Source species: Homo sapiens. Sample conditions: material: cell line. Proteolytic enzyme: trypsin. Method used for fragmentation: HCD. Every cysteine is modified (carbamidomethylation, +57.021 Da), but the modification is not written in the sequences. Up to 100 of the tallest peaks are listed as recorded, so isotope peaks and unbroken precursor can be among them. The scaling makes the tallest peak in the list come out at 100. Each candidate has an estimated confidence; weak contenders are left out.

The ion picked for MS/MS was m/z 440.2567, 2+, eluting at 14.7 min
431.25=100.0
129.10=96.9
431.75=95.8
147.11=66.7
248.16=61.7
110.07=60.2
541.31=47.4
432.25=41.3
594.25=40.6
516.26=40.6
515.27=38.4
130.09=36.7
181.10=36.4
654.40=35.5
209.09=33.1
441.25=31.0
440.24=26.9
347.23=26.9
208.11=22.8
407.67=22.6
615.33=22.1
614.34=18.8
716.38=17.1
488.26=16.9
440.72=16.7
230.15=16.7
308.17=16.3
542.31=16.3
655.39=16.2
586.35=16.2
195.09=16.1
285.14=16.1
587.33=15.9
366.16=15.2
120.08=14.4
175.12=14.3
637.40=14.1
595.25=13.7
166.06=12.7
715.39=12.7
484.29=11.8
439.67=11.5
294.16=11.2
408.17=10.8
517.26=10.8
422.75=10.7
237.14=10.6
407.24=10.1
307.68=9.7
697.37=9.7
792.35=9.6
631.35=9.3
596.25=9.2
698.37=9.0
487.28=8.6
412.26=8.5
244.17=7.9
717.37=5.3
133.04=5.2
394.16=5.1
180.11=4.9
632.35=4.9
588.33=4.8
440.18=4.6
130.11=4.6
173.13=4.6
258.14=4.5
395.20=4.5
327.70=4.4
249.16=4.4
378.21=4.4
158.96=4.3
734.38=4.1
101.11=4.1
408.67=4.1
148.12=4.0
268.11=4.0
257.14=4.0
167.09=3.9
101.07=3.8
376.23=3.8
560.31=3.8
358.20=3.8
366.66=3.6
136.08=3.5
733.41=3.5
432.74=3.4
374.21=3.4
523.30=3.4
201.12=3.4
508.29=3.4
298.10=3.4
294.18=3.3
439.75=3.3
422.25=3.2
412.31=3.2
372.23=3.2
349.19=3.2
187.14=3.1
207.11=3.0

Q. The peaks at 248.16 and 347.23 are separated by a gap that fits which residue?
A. Difference 99.07, in line with valine (V) (residue mass 99.07).

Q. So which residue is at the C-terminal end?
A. K, lysine.

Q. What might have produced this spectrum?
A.
#1 QPLGHVTK | 99%

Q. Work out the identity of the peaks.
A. [(147.11, "y1"), (248.16, "y2"), (347.23, "y3"), (484.29, "y4"), (541.31, "y5"), (654.40, "y6"), (327.70, "y6(2+)"), (376.23, "y7(2+)"), (733.41, "b7"), (129.10, "y1-H2O"), (130.09, "y1-NH3"), (230.15, "y2-H2O"), (523.30, "y5-H2O"), (208.11, "b2-H2O"), (209.09, "b2-NH3"), (378.21, "b4-H2O"), (515.27, "b5-H2O"), (516.26, "b5-NH3"), (258.14, "b5-H2O(2+)"), (614.34, "b6-H2O"), (615.33, "b6-NH3"), (307.68, "b6-H2O(2+)"), (715.39, "b7-H2O"), (716.38, "b7-NH3"), (358.20, "b7-H2O(2+)"), (101.07, "a1"), (431.25, "prec-H2O(2+)"), (431.75, "prec-NH3(2+)"), (167.09, "internal GH-CO"), (173.13, "internal VT-CO"), (195.09, "internal GH"), (201.12, "internal VT"), (237.14, "internal HV"), (294.16, "internal GHV"), (308.17, "internal LGH"), (407.24, "internal LGHV"), (101.11, "imm. K"), (110.07, "imm. H"), (130.11, "y1-H2O M+1"), (148.12, "y1 M+1"), (249.16, "y2 M+1"), (432.25, "prec-NH3(2+) M+1"), (432.74, "prec-NH3(2+) M+2"), (517.26, "b5-NH3 M+1"), (542.31, "y5 M+1")]

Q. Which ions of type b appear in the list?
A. b7.

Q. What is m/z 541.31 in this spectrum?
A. The peak at m/z 541.31 is assigned to y5, which represents the last 5 residues (GHVTK), charge 1+.

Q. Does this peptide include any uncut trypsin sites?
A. None present.